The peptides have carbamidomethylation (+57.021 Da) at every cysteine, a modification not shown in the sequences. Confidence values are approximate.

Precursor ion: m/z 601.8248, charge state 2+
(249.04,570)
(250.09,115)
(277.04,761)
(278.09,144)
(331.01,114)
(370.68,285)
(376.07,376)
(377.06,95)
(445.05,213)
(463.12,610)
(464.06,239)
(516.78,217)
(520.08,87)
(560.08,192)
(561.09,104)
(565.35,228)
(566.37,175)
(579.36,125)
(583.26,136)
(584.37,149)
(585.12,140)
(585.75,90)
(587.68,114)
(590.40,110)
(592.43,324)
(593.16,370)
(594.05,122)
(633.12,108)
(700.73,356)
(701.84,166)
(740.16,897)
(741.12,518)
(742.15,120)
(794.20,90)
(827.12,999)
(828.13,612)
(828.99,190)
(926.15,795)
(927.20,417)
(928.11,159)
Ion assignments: 740.16: y6+, 370.68: y6++, 827.12: y7+ +S, 926.15: y8+ +V, 520.08: y9++ +L, 277.04: b2+ +YL, 376.07: b3+ +V, 463.12: b4+ +S, 560.08: b5+ +P, 445.05: b4-H2O+, 249.04: a2+, 592.43: p-H2O++, 377.06: b3+ M+1, 464.06: b4+ M+1, 741.12: y6+ M+1, 828.13: y7+ M+1, 927.20: y8+ M+1
First choice: YLVSPPEIER
Estimated confidence: 0.99
Other possibilities: none
Chemical formula: C55H87N13O17
Calculated mass: 1201.6343 Da
Precursor error: +0.6 ppm
Share of listed intensity explained: 69%
Bond coverage: 5 of 9
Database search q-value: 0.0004
Neutral mass: 1201.635 Da
Residues whose order the peaks leave open: P6-R10

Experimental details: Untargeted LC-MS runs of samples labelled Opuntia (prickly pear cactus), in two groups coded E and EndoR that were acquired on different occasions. The peptides result from digestion with trypsin. Fragmented by CID. Fragment m/z values are accurate only to about 0.5.